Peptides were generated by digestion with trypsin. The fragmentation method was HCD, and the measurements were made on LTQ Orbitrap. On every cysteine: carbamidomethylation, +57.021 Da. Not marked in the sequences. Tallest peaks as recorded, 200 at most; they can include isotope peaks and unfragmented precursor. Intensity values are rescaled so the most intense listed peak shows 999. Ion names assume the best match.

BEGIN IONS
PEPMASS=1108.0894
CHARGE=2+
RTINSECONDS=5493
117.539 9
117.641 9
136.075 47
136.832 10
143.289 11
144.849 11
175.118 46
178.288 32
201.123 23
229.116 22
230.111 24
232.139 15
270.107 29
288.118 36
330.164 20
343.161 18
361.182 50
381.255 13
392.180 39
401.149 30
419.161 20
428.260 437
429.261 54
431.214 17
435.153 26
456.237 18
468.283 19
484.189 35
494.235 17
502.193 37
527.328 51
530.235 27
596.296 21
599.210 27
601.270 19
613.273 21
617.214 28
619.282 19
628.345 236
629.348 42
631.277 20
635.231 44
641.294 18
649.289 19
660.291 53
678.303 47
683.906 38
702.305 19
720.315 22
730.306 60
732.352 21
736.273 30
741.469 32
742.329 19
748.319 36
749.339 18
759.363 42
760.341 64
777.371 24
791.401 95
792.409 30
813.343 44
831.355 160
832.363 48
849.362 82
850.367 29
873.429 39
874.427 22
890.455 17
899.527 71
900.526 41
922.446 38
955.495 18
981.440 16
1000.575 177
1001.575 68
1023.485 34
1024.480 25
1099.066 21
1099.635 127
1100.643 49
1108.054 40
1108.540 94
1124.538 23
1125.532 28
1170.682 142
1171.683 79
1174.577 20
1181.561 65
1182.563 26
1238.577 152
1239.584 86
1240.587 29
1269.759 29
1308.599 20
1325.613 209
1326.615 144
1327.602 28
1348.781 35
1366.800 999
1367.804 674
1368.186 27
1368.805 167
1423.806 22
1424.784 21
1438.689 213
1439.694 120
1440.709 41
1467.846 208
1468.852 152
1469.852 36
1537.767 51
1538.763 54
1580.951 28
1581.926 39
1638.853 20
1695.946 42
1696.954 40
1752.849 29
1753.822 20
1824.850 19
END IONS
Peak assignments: 175.12 y1 | 201.12 internal VT | 232.14 y2 | 270.11 b3-H2O | 288.12 b3 | 330.16 internal TDL | 401.15 b4-H2O | 419.16 b4 | 428.26 y4 | 429.26 y4 M+1 | 431.21 internal TDLT | 435.15 internal SMTD | 468.28 internal PVAVT | 502.19 b5-H2O | 527.33 y5 | 617.21 b6-H2O | 635.23 b6 | 683.91 y14 2+ | 730.31 b7-H2O | 748.32 b7 | 831.36 b8-H2O | 832.36 b8-H2O M+1 | 849.36 b8 | 850.37 b8 M+1 | 899.53 y9 | 900.53 y9 M+1 | 1000.58 y10 | 1001.58 y10 M+1 | 1099.07 precursor-H2O 2+ | 1099.64 y11 | 1100.64 y11 M+1 | 1170.68 y12 | 1171.68 y12 M+1 | 1269.76 y13 | 1348.78 y14-H2O | 1366.80 y14 | 1367.80 y14 M+1 | 1368.81 y14 M+2 | 1467.85 y15 | 1468.85 y15 M+1 | 1469.85 y15 M+2 | 1695.95 y17 | 1696.95 y17 M+1
Best match: EASMTDLTPVAVTGTLTVPVGR
Probability: 99%
Modifications: none | Chemical formula: C95H163N25O33S | Bond coverage: 15 of 21 | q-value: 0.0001 | Observed mass: 2214.164 Da | Residues whose order the peaks leave open: E1-S3, G14-T17, P19-V20
Looks chimeric with: DLYANTVLSGGTTMYPGIADR (2+, m/z 1108.04): 229.12 b2 | 361.18 y3 | 392.18 b3 | 678.30 b6 | 777.37 b7 | 791.40 y7 | 890.46 b8 | 922.45 y8 | 1023.49 y9 | 1124.54 y10 | 1181.56 y11 | 1238.58 y12 | 1325.61 y13 | 1438.69 y14 | 1537.77 y15 | 1752.85 y17